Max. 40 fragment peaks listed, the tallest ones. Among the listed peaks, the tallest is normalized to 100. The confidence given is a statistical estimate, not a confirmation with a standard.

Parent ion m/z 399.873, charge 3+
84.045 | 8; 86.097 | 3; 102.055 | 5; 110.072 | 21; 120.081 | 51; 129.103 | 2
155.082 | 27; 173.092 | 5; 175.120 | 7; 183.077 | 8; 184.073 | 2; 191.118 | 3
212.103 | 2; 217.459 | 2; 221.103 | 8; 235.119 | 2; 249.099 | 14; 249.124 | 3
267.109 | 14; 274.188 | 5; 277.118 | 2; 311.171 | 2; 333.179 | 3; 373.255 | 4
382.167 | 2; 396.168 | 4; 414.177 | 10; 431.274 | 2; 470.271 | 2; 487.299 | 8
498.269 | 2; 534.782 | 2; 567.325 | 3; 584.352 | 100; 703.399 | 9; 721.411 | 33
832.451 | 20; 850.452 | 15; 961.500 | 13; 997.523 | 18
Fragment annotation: 175.12 (y1 +R), 274.19 (y2 +V), 373.26 (y3 +V), 487.30 (y4 +N), 584.35 (y5 +P), 721.41 (y6 +H), 850.45 (y7 +E), 997.52 (y8 +F), 333.18 (y8^3), 534.78 (y9^2 +A), 470.27 (y4-17), 567.33 (y5-17), 183.08 (b2-18), 102.06 (a1), 173.09 (a2), 212.10 (internal PN), 235.12 (internal HP), 249.10 (internal EH-18), 249.12 (internal FE-28), 267.11 (internal EH), 277.12 (internal FE), 311.17 (internal PNV), 396.17 (internal FEH-18), 414.18 (internal FEH), 84.05 (imm. E-18), 110.07 (imm. H), 120.08 (imm. F)
Candidates:
  EAFEHPNVVR | confident
Molecular formula: C53H80N16O16; Monoisotopic mass: 1196.5938 Da; Protein match: Cyclin-dependent kinase 4 (CDK4, P11802); Protein's organism: Homo sapiens; Stretches of unproven order: none

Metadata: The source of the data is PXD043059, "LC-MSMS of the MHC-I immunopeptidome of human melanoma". The biological source of the sample is Homo sapiens. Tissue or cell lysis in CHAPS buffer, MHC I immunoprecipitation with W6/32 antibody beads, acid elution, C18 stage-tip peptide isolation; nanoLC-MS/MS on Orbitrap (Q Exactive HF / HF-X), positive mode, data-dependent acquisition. A protease was not used on the sample before the peptides were measured.